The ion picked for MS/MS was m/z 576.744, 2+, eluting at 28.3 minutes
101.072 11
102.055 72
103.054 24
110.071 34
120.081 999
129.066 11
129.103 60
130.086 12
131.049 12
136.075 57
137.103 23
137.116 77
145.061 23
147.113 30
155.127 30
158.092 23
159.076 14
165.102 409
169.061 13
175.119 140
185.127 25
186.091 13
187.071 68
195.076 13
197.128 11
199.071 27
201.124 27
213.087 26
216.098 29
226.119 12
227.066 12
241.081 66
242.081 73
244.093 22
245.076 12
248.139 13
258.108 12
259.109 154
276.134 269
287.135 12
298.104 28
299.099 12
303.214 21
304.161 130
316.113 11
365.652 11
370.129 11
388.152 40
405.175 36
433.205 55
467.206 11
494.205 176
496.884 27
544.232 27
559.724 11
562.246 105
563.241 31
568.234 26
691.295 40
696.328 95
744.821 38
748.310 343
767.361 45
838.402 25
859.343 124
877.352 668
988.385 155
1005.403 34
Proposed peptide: FQEGQ(+0.98)EEER 0.99
Calculated mass: 1151.4731 Da; Intensity explained: 72%; Bonds covered: 8 of 8; From protein: Coagulation factor XIII A chain (F13A1, P00488); Protein positions: 484-492; Measured neutral mass: 1151.473 Da
What each peak is:
  101.072 imm. Q
  102.055 imm. E
  120.081 imm. F
  158.092 y1-NH3
  159.076 internal EG-CO
  169.061 internal EG-H2O
  175.119 y1
  187.071 internal EG
  248.139 a2
  258.108 internal QE
  259.109 b2-NH3
  276.134 b2
  287.135 y2-NH3
  298.104 internal EGQ(+0.98)-H2O
  304.161 y2
  316.113 internal EGQ(+0.98)
  365.652 y6-H2O 2+
  388.152 b3-NH3
  405.175 b3
  433.205 y3
  494.205 y8-H2O 2+
  544.232 y4-H2O
  562.246 y4
  568.234 precursor-NH3 2+
  691.295 y5
  748.310 y6
  859.343 y7-H2O
  877.352 y7
  988.385 y8-NH3
  1005.403 y8

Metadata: The sample derives from Homo sapiens. The sample: material: formalin-fixed paraffin-embedded tumor tissue; clinical group: diffuse large B-cell lymphoma; mixed: patient tumor and super-SILAC cell line standard; extract: tryptic peptides, strong anion exchange fractionation. The peptides result from digestion with trypsin. MS/MS fragmentation: HCD.